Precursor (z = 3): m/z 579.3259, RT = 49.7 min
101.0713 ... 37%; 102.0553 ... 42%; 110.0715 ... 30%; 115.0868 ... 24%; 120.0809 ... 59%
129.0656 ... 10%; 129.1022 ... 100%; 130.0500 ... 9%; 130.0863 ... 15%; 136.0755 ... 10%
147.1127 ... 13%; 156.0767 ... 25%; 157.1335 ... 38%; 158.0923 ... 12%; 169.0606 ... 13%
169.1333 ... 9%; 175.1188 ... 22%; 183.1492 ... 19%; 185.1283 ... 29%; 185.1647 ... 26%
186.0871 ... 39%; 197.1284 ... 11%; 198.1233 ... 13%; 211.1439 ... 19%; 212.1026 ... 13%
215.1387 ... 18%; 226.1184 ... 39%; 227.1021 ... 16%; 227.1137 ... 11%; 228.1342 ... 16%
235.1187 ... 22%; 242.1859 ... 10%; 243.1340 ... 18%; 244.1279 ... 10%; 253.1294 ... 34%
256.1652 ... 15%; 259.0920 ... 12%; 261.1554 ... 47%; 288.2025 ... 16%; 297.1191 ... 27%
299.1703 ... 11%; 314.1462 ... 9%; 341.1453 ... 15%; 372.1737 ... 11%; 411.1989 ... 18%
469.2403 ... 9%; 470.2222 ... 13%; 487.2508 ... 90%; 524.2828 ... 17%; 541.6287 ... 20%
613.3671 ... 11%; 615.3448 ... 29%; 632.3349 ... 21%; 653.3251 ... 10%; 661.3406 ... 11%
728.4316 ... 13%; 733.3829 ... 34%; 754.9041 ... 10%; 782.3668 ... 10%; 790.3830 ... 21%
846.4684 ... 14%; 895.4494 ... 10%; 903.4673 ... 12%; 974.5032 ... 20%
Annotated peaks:
- 129.10: y1-H2O
- 487.25: y4
- 261.16: y2
- 102.06: imm. E
- 101.07: imm. Q
- 615.34: y5
- 541.63: y14^3
- 183.15: a2
- 211.14: b2
- 411.20: int. PQGQ
- 524.28: b5
- 341.15: int. PEN
- 130.09: y1-NH3
- 147.11: y1
- 470.22: y4-NH3
- 728.43: y6
- 372.17: int. LEE
- 299.17: y5-H2O^2
- 754.90: y13-NH3^2
- 895.45: b8
- 653.33: int. PQGQLE
- 244.13: y4^2
- 469.24: y4-H2O
- 314.15: int. QGQ
Possible peptides:
1. LPQGQLEELLKPENK (firm)
Modifications: none; Monoisotopic mass: 1734.9516 Da; Share of listed intensity explained: 42%; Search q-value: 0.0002; Measured neutral mass: 1734.956 Da; Order taken from the database: Q3-Q5, L6-E8, P12-E13

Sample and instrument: The sample derives from Synechococcus elongatus PCC 7942 = FACHB-805. Recorded for this sample: strain: PCC 7942; material: isolated thylakoid membranes; genotype: wild type; medium: BG11; treatment: growth light (40 µmol photons m-2 s-1); time: 14 days. The digesting enzyme was trypsin. Data were collected on Q Exactive.